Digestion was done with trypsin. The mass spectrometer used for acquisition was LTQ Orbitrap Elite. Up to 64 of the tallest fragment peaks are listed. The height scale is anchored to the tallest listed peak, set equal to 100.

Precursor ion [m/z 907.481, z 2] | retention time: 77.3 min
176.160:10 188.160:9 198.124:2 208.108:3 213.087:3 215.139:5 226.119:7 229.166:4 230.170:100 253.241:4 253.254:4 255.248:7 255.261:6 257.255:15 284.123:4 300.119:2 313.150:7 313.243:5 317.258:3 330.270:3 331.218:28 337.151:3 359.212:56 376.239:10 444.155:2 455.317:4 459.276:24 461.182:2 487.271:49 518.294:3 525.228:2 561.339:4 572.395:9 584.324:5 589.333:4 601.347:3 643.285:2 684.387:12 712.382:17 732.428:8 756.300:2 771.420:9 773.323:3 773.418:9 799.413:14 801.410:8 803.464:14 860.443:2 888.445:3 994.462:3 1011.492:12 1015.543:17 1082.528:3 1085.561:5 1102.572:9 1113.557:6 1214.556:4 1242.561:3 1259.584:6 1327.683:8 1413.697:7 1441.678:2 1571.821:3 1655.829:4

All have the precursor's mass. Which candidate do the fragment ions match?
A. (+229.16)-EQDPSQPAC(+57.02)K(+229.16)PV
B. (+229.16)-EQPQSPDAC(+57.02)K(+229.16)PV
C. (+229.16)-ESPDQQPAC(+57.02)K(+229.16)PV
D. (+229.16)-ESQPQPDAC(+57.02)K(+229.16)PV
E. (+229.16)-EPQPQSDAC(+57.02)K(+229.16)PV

Chosen: B ((+229.16)-EQPQSPDAC(+57.02)K(+229.16)PV).

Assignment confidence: 0.99
Ions assigned: 198.124 [int QP-CO]; 213.087 [int PD]; 215.139 [y2]; 226.119 [int QP]; 230.170 [tag ion]; 284.123 [int PDA]; 300.119 [int SPD]; 313.150 [int PQS]; 331.218 [a1]; 359.212 [b1]; 444.155 [int PDAC(+57.02)]; 455.317 [int K(+229.16)P]; 459.276 [a2]; 487.271 [b2]; 518.294 [int C(+57.02)K(+229.16)]; 525.228 [int PQSPD]; 572.395 [y3]; 584.324 [b3]; 589.333 [int AC(+57.02)K(+229.16)]; 684.387 [a4]; 712.382 [b4]; 732.428 [y4]; 771.420 [a5]; 799.413 [b5]; 801.410 [int PDAC(+57.02)K(+229.16)]; 803.464 [y5]; 994.462 [b7-NH3]; 1011.492 [b7]; 1015.543 [y7]; 1082.528 [b8]; 1102.572 [y8]; 1242.561 [b9]; 1327.683 [y10]